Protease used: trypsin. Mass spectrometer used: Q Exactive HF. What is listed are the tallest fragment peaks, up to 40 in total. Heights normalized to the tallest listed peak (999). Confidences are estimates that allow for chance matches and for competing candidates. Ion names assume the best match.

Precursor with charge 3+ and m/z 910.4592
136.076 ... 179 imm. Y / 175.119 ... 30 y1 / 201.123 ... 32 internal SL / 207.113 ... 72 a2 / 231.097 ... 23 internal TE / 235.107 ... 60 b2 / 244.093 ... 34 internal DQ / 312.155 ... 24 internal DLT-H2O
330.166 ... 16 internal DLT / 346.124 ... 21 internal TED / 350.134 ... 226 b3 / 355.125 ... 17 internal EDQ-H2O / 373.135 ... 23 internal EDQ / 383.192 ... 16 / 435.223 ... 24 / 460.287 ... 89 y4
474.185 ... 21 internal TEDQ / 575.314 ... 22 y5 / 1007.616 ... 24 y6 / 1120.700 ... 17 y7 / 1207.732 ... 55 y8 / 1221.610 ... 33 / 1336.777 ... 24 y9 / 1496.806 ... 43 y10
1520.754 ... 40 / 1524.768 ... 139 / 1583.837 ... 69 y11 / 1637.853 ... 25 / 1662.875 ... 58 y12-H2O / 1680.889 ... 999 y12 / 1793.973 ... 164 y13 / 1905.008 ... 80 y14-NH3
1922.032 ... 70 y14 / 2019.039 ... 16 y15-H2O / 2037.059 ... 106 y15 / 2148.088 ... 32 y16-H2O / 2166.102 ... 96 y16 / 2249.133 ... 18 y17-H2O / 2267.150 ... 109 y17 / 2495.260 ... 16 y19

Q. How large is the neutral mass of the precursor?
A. Using (m/z − 1.00728) × 3, the mass is 2728.356 Da.

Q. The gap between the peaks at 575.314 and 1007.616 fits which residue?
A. The interval measures 432.302 and matches lysine (K) with a TMTpro tag, residue mass 432.302.

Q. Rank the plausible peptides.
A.
1. YADLTEDQLPSC(cam)ESLK(tmtpro)DTIAR: 99%

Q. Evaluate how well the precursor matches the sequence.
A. The theoretical m/z is 910.4589, which gives an error of +0.3 ppm.

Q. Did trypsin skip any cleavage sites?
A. After K16; 1 in total.

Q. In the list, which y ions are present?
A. y1, y4, y5, y6, y7, y8, y9, y10, y11, y12, y13, y14, y15, y16, y17 and y19.

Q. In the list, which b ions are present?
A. b2 and b3.